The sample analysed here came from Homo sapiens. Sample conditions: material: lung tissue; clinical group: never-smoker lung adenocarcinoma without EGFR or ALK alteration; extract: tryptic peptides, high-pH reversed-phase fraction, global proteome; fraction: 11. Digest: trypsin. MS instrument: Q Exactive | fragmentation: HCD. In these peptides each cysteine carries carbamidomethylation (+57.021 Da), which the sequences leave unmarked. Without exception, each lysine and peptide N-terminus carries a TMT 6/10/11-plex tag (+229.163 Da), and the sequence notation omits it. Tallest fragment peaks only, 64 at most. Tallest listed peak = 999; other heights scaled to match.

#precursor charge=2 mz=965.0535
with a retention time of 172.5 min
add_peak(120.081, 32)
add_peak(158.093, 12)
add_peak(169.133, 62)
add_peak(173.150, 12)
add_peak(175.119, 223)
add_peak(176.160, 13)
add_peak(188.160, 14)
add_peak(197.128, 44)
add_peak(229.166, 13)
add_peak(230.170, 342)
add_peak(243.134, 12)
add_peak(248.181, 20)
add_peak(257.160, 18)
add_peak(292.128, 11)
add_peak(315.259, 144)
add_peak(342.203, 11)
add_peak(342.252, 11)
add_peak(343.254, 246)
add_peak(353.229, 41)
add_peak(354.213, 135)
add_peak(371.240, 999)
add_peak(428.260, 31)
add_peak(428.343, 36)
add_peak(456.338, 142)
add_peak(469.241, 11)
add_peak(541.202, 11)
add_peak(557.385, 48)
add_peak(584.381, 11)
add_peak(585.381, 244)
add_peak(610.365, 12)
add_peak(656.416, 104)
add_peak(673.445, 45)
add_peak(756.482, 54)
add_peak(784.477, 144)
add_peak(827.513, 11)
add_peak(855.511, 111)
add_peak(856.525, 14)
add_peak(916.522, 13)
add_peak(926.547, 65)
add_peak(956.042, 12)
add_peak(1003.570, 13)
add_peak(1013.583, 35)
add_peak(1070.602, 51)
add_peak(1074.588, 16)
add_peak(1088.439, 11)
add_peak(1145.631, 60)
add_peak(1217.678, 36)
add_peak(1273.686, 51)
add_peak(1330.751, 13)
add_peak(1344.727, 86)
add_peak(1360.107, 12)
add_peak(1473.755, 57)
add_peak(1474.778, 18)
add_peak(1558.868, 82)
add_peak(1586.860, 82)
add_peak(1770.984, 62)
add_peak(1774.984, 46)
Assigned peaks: 120.081 immonium F, 158.093 y(1)-NH3, 169.133 int PV-CO, 175.119 y(1), 197.128 int PV, 230.170 tag ion, 243.134 int LE, 257.160 y(2)-NH3, 292.128 int SGF, 315.259 a(1), 342.203 int LLD, 343.254 b(1), 353.229 y(3)-H2O, 354.213 y(3)-NH3, 371.240 y(3), 428.343 a(2), 456.338 b(2), 469.241 y(4)-NH3, 557.385 a(3), 585.381 b(3), 656.416 b(4), 756.482 a(5), 784.477 b(5), 827.513 a(6), 855.511 b(6), 916.522 y(8), 926.547 b(7), 956.042 prec-H2O++, 1013.583 b(8), 1070.602 b(9), 1074.588 y(10), 1145.631 y(11), 1217.678 b(10), 1273.686 y(12), 1330.751 b(11), 1344.727 y(13), 1473.755 y(14), 1558.868 b(13), 1586.860 y(15)
Top hit: LLEAQAASGFLLDPVR
ID confidence: 0.99
Could also be: nothing close
PTMs: only the fixed ones; Elemental formula: C85[13C]4H146N21[15N]O25; Theoretical neutral mass: 1928.0934 Da; Mass error: -0.5 ppm; Backbone bonds with an ion: 13 of 15; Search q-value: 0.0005; Protein: Plectin (PLEC, Q15149); Protein's organism: Homo sapiens; Neutral mass: 1928.092 Da; Specificity: one end was not made by the enzyme